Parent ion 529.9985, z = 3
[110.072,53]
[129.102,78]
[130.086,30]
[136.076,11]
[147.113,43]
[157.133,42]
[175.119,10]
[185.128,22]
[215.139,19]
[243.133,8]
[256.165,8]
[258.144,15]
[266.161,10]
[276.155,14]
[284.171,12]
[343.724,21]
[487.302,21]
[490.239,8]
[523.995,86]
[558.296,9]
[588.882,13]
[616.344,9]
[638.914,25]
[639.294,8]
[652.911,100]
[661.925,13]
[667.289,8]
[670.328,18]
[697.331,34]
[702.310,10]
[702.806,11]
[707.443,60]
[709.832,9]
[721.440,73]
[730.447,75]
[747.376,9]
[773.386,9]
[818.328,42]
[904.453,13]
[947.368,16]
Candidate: IQRLVTPRVLQHK
How sure: 90%
PTMs: none
Precursor mass error: +0.2 ppm
Intensity explained: 46%
Bond coverage: 3 of 12
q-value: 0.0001
Source protein: Small ribosomal subunit protein eS6 (Rps6, P62754)
Taxon: Mus musculus
Stretches of unproven order: I1-L10
Fragment assignments:
y1	147.113
y2	284.171
b10(2+)	588.882
b11(2+)	652.911
b12(2+)	721.440
y1-H2O	129.102
y1-NH3	130.086
y2-H2O	266.161
precursor-H2O(3+)	523.995
H immonium	110.072

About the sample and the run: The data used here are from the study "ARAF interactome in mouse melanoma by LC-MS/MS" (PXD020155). Sample: Mus musculus. Conditions of this sample: strain: NRAS-mutated mouse melanoma cells; material: cultured melanoma cells; medium: HAM F-12 with 10% fetal bovine serum; extract: anti-ARAF immunoprecipitation, on-bead tryptic digest. The digestion used trypsin. Instrument = Q Exactive HF-X; fragmentation = HCD.